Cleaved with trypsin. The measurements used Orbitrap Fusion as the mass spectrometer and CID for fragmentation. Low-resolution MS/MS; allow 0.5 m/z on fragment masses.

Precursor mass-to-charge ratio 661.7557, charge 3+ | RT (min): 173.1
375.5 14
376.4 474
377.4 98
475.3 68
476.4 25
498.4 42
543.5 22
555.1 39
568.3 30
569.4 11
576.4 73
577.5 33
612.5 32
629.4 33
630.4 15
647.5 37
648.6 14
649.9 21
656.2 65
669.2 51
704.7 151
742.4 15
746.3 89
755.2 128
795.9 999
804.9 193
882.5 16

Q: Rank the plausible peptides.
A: [+229.1629]-SILLPELLDLATVK[+229.1629] [confident, 99%]

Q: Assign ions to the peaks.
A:
ion	m/z
y1+	376.4
y1+ M+1	377.4
y2+	475.3
y2+ M+1	476.4
b7++	498.4
b3+	543.5
b8++	555.1
y3+	576.4
y3+ M+1	577.5
b9++	612.5
y4-H2O+	629.4
y4-H2O+ M+1	630.4
y4+	647.5
y4+ M+1	648.6
b10++	669.2
b11++	704.7
b12-H2O++	746.3
b12++	755.2
b13-H2O++	795.9
b13++	804.9

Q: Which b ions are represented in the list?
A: b3, b7, b8, b9, b10, b11, b12 and b13.

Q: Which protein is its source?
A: Protein kinase domain-containing protein (PAPYR_4618, A0ABQ8UJD5), residues 3427 to 3440.

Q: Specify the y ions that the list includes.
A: y1, y2, y3 and y4.

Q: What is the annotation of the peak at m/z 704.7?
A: You are looking at b11++ at m/z 704.7, which corresponds to the first 11 residues (SILLPELLDLA), charge 2+.